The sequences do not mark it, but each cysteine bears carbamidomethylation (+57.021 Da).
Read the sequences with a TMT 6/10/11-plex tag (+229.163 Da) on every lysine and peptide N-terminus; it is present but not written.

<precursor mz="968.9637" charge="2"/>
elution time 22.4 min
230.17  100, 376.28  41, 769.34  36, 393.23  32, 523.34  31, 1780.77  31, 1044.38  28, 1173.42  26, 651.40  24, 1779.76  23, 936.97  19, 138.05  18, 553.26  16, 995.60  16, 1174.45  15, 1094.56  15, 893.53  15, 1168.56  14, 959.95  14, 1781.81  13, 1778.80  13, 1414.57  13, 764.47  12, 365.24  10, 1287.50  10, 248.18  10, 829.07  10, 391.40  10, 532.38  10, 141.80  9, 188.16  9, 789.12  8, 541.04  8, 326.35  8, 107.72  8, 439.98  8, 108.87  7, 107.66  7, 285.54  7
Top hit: YCTDCDEIQFK
Chance of being right: 99%
Mods: only the fixed ones; Formula: C78[13C]8H131N17[15N]2O27S2; Monoisotopic mass: 1935.9112 Da; Precursor mass error: +0.8 ppm; Explained intensity: 55%; From protein: Protein inhibitor of activated STAT 1 (PIAS1, A0A8V0YZY2); Protein positions: 439-449; Residues whose order the peaks leave open: T3-D4, C5-D6
Labelled peaks: 230.17 = intact tag, 365.24 = a1, 376.28 = y1, 393.23 = b1, 523.34 = y2, 553.26 = b2, 651.40 = y3, 769.34 = b4, 893.53 = y5, 959.95 = precursor-H2O++, 1044.38 = b6, 1173.42 = b7, 1414.57 = b9

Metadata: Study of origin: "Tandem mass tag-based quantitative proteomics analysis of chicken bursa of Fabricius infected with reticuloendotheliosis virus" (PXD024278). The sample is from Gallus gallus. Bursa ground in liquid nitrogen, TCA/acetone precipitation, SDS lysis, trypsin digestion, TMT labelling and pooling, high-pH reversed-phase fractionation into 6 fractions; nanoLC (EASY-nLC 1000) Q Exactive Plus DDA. Sample details: strain: specific-pathogen-free chicken; material: bursa of Fabricius; fraction: 5. Proteolysis was carried out with trypsin. Instrument: Q Exactive Plus; fragmentation: HCD.